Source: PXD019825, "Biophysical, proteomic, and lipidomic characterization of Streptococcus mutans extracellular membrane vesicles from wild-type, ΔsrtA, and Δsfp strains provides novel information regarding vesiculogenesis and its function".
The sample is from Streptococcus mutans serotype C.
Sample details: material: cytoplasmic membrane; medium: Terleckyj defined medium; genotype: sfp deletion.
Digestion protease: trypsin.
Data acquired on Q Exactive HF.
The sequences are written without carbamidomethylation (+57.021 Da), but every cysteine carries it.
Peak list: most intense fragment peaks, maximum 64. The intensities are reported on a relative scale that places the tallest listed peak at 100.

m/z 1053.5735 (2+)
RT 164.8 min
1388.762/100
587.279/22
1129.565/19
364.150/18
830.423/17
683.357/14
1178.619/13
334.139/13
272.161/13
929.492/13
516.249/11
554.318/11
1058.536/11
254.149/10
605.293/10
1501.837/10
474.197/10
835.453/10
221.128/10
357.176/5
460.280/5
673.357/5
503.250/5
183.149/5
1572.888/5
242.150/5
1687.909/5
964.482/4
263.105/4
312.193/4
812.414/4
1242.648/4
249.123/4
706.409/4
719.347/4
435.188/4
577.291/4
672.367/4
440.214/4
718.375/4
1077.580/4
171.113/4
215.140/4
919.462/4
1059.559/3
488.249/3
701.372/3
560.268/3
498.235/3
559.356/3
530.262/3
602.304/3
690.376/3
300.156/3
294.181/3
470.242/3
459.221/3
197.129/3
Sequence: GITFDALPITLEEFVEAIK, near certain
Elemental formula: C99H156N20O30; Calculated monoisotopic mass: 2105.1296 Da; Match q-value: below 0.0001; Protein's organism: Streptococcus mutans; Observed mass: 2105.132 Da
Assigned peaks: [(1388.762, "y12"), (587.279, "b6-H2O"), (364.150, "internal-TFD"), (683.357, "internal-PITLEE"), (1178.619, "y10"), (334.139, "internal-FDA"), (272.161, "b3"), (516.249, "b5-H2O"), (554.318, "internal-PITLE"), (254.149, "b3-H2O"), (605.293, "b6"), (1501.837, "y13"), (835.453, "y7"), (221.128, "internal-TF-CO"), (460.280, "y4"), (1572.888, "y14"), (1687.909, "y15"), (964.482, "y8"), (312.193, "internal-PIT"), (249.123, "internal-TF"), (706.409, "y6"), (435.188, "internal-TFDA"), (718.375, "b7"), (1077.580, "y9"), (171.113, "b2"), (215.140, "internal-IT"), (1059.559, "y9-H2O"), (559.356, "y5"), (690.376, "a7"), (300.156, "internal-DAL"), (294.181, "internal-PIT-H2O"), (197.129, "internal-IT-H2O")]